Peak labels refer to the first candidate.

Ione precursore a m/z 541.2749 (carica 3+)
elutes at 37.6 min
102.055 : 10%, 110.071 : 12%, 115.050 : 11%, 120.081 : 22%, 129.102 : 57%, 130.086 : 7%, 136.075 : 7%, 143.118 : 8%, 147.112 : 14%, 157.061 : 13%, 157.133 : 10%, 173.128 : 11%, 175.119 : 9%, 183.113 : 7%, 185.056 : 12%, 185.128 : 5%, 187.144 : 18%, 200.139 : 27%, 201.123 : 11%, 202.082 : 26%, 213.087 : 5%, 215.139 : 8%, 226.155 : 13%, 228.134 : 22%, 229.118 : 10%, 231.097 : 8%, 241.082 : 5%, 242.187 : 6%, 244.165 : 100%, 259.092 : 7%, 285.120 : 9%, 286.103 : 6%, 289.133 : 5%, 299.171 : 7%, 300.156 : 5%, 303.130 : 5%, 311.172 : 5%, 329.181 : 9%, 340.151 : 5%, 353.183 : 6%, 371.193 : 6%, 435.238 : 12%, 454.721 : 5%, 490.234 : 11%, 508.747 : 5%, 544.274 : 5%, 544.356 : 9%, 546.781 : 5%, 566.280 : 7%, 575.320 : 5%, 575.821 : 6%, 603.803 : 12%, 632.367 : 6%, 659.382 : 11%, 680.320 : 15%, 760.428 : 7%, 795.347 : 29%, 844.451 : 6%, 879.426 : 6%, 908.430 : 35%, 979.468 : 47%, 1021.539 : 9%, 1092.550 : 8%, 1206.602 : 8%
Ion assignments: 129.102 = y1-H2O | 979.468 = y8 | 908.430 = y7 | 795.347 = y6 | 202.082 = b2 | 680.320 = y5 | 147.112 = y1 | 603.803 = y10++ | 435.238 = y3 | 185.056 = b2-NH3 | 490.234 = y8++ | 285.120 = b3-H2O | 329.181 = internal-NTL | 1206.602 = y10 | 1092.550 = y9 | 130.086 = y1-NH3 | 299.171 = internal-NIA | 566.280 = y4 | 286.103 = b3-NH3 | 546.781 = y9++ | 454.721 = y7++ | 300.156 = internal-ALD | 303.130 = b3 | 311.172 = internal-NTL-H2O
Rank 1: SNTLNIALDNMC(cam)KK
Estimated probability: 99%
Competing matches: nothing close
Elemental formula: C66H116N20O23S2
Calculated monoisotopic mass: 1620.7964 Da
Precursor error: +4.0 ppm
Share of listed intensity explained: 43%
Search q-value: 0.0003
Taxon: Homo sapiens
Stretches of unproven order: S1-N2, C12-K13

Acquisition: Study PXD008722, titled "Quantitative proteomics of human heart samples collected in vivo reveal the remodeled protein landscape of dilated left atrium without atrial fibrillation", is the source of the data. Sample source (organism): Homo sapiens. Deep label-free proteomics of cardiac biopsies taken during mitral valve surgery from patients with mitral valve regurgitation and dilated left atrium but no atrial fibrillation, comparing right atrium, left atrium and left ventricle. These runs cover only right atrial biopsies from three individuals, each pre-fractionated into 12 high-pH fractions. Conditions of this sample: material: right atrium biopsy; clinical group: mitral valve regurgitation; fraction: 1. Protease for the digest: trypsin. Instrument: Q Exactive; fragmentation: HCD.